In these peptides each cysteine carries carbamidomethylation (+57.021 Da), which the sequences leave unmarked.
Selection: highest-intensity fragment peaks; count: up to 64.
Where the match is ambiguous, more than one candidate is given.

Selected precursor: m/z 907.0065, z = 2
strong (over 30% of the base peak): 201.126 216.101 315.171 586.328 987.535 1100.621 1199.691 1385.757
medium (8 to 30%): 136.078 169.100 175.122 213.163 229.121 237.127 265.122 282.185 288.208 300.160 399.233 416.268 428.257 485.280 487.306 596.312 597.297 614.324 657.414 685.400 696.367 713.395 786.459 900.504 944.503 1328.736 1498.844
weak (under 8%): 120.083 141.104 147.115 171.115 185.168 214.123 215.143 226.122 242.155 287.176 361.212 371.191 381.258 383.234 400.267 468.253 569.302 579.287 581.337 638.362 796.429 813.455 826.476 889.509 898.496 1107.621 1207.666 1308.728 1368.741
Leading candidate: TNVLGEVLSNEGLAQLR 99%
Explained intensity: 84%
Bond coverage: 14 of 16
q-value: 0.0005
Peptide ends: one end was not made by the enzyme
Order not fixed by the main ion series: T1-N2, G12-L13
Labelled peaks: b3 at 315.17; b2 at 216.10; y10 at 1100.62; y9 at 987.54; y13 at 1385.76; a6 at 586.33; internal LS at 201.13; y11 at 1199.69; internal EV at 229.12; y8 at 900.50; y6 at 657.41; y14 at 1498.84; y4 at 487.31; internal LGE at 300.16; b6 at 614.32; y3 at 416.27; b7 at 713.40; y12 at 1328.74; y1 at 175.12; b4 at 428.26; a7 at 685.40; b6-NH3 at 597.30; y7 at 786.46; b7-NH3 at 696.37; y2 at 288.21; internal VLGE at 399.23; b5 at 485.28; internal VL at 213.16; b6-H2O at 596.31; b5-NH3 at 468.25; a3 at 287.18; internal VL-CO at 185.17; y13-NH3 at 1368.74; internal LG at 171.12; b8 at 826.48; internal NV at 214.12; internal QL at 242.16; prec-NH3++ at 898.50

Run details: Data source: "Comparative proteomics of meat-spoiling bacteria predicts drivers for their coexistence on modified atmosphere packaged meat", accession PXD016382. Sample conditions: material: bacterial cells; medium: meat simulation medium; time: exponential growth phase. Digestion: trypsin. Fragmentation by HCD; spectra measured on Q Exactive HF-X.